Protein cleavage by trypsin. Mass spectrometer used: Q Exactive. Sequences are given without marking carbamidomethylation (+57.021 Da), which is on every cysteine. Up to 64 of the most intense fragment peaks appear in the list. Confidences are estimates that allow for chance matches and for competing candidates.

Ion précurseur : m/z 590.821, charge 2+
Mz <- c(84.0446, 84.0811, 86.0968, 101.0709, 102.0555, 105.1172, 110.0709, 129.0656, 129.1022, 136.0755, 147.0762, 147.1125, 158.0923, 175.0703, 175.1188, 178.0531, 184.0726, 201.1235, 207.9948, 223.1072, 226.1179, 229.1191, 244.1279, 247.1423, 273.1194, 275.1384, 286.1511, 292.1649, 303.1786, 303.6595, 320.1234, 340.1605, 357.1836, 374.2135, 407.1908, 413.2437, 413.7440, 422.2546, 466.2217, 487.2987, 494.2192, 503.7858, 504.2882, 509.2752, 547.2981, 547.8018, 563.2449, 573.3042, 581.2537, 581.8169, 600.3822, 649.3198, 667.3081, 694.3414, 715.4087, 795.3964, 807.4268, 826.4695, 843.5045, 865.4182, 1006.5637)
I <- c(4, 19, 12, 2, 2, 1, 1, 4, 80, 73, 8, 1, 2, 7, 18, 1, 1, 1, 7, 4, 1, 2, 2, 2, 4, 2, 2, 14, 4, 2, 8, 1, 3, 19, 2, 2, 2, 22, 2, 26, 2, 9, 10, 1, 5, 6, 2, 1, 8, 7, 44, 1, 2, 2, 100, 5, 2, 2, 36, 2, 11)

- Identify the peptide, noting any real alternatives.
  SSYKDLLAQR, probability 0.99

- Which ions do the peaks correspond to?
  y1 (175.1188), y2 (303.1786), y3 (374.2135), y4 (487.2987), y5 (600.3822), y6 (715.4087), y7 (843.5045), y7++ (422.2546), y8 (1006.5637), y8++ (503.7858), y9++ (547.2981), b2 (175.0703), b4 (466.2217), b5 (581.2537), b6 (694.3414), b7 (807.4268), y1-NH3 (158.0923), y2-NH3 (286.1511), y3-NH3 (357.1836), y7-NH3 (826.4695), y7-H2O++ (413.2437), y7-NH3++ (413.7440), b3-H2O (320.1234), b5-H2O (563.2449), a2 (147.0762), prec-H2O++ (581.8169), internal-DL-CO (201.1235), internal-DL (229.1191), internal-KD (244.1279), internal-YK (292.1649), internal-YKD (407.1908), imm(Q-NH3) (84.0446), imm(K-NH3) (84.0811), imm(L/I) (86.0968), imm(Q) (101.0709), imm(Y) (136.0755), y8++ iso1 (504.2882), y9++ iso1 (547.8018)

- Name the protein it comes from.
  Histone-like nucleoid-structuring protein H-NS (NCTC10661_04913, A0AAE8T534, Burkholderia cepacia), residues 19 to 28 (shared; other genes: 6).

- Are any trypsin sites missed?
  1 (after K4).

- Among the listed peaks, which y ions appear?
  y1, y2, y3, y4, y5, y6, y7, y8 and y9.